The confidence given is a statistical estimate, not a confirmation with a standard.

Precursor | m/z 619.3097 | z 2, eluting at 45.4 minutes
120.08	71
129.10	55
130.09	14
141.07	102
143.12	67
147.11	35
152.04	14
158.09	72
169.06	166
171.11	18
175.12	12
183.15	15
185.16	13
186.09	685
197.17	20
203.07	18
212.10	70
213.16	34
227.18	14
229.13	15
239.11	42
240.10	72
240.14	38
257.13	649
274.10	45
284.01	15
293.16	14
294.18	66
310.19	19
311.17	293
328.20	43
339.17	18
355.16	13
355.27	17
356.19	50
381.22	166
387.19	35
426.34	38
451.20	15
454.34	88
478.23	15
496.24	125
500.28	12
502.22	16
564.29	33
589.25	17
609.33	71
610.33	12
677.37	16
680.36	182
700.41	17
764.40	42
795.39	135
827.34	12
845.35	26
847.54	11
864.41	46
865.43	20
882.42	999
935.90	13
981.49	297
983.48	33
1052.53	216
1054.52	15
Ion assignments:
147.11: y1
294.18: y2
381.22: y3
496.24: y4
609.33: y5
680.36: y6
795.39: y7
882.42: y8
981.49: y9
1052.53: y10
186.09: b2
257.13: b3
356.19: b4
129.10: y1-H2O
130.09: y1-NH3
478.23: y4-H2O
864.41: y8-H2O
169.06: b2-NH3
239.11: b3-H2O
240.10: b3-NH3
339.17: b4-NH3
158.09: a2
229.13: a3
328.20: a4
143.12: internal-AV-CO
171.11: internal-AV
203.07: internal-SD
274.10: internal-SDA
387.19: internal-SDAL
120.08: imm F
Hits:
1) ANAVSDALDSFK (0.99)
PTMs: none
Chemical formula: C53H84N14O20
Precursor error: +5.0 ppm
Matched intensity: 80%
Cleavages seen: 10 of 11
From protein: Glycerophosphocholine cholinephosphodiesterase ENPP6 (ENPP6, Q6UWR7)
Taxon: Homo sapiens
Observed mass: 1236.605 Da
Order taken from the database: A1-N2

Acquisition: The sample was taken from Homo sapiens. Fragmentation used: HCD.